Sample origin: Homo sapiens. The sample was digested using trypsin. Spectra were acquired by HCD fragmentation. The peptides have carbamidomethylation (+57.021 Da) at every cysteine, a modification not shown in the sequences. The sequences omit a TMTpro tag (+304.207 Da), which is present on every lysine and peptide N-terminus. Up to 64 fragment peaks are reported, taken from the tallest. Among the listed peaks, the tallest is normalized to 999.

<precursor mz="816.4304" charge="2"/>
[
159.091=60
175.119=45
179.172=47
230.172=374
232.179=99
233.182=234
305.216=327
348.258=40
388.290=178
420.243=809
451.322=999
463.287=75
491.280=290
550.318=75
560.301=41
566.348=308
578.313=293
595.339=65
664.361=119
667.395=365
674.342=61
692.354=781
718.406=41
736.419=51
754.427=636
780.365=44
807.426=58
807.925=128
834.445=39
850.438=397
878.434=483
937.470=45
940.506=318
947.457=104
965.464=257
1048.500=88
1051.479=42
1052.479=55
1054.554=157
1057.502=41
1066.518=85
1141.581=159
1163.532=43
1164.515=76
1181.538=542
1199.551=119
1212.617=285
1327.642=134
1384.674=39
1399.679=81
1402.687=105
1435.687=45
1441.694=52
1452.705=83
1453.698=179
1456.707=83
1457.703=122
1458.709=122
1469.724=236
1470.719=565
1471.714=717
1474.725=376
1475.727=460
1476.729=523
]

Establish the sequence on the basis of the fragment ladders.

Charge 2+ and m/z 816.4304 put the neutral mass of the precursor at 1630.846 Da.

y ladder, read from the C-terminal end, beginning with water plus a proton (19.018):
y1 451.322: +432.304 = K(+304.21)
y2 566.348: +115.026 = D
y3 667.395: +101.047 = T
y4 754.427: +87.032 = S
y5 940.506: +186.079 = W
y6 1054.554: +114.048 = N
y7 1141.581: +87.027 = S
y8 1212.617: +71.036 = A
Step from the last y ion to MH+: 419.24 = D with the terminal +304.21

b series, N-terminal residue first, counted from a proton (1.007):
b1 420.243: +419.236 = D with the terminal +304.21
b2 491.280: +71.037 = A
b3 578.313: +87.033 = S
b4 692.354: +114.041 = N
b5 878.434: +186.080 = W
b6 965.464: +87.030 = S
b7 1066.518: +101.054 = T
b8 1181.538: +115.020 = D
MH+ - H2O - last b ion: 432.30 = K(+304.21)

The spectrum is assigned to DASNWSTDK, calculated mass 1630.845 Da.

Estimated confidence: 0.99
Fragment ions:
451.32: y1
420.24: b1
692.35: b4
754.43: y4
1181.54: b8
878.43: b5
850.44: a5
667.40: y3
305.22: whole tag
940.51: y5
566.35: y2
578.31: b3
491.28: b2
1212.62: y8
965.46: b6
1141.58: y7
1054.55: y6
807.93: p-17^2
664.36: a4
947.46: b6-18
1048.50: b7-18
1066.52: b7
1164.52: b8-17
550.32: a3
463.29: a2
674.34: b4-18
159.09: imm(W)
807.43: p-18^2
736.42: y4-18
937.47: a6
1163.53: b8-18
560.30: b3-18